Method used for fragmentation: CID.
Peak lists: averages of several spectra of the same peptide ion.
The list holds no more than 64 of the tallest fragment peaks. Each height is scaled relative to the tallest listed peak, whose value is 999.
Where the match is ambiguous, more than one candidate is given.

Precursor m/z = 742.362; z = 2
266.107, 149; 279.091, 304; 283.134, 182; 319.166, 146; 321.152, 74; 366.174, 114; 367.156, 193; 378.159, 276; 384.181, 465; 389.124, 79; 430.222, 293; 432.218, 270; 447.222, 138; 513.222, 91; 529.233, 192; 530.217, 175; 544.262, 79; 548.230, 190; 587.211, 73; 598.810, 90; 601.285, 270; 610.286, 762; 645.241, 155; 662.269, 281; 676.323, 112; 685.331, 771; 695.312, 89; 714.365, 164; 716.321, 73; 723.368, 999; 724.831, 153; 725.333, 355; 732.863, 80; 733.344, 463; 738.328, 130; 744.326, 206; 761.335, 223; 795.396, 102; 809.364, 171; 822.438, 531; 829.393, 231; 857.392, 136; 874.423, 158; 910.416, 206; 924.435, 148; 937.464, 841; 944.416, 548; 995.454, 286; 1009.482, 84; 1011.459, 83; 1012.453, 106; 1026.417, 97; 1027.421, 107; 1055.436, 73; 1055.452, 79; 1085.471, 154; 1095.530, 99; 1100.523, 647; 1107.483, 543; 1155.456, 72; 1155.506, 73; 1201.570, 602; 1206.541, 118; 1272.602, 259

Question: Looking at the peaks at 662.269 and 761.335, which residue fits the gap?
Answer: Observed difference: 99.066. Matching residue: valine (V). Residue mass: 99.068.

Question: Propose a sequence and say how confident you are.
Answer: {"NPATYDVLYQSGR": "99%"}

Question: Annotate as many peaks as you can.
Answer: y6 723.368, y8 937.464, y12(2+) 685.331, y5 610.286, y9 1100.523, y10 1201.570, y7 822.438, b4 384.181, prec-H2O(2+) 733.344, internal-YD 279.091, b6 662.269, internal-YDV 378.159, y10(2+) 601.285, y11 1272.602, b7 761.335, b4-NH3 367.156, b5-H2O 529.233, internal-PATYD 548.230, b3 283.134, b5-NH3 530.217, b8 874.423, b6-NH3 645.241, b3-NH3 266.107, y3 319.166, y4 447.222, b8-NH3 857.392, b4-H2O 366.174, y12-H2O(2+) 676.323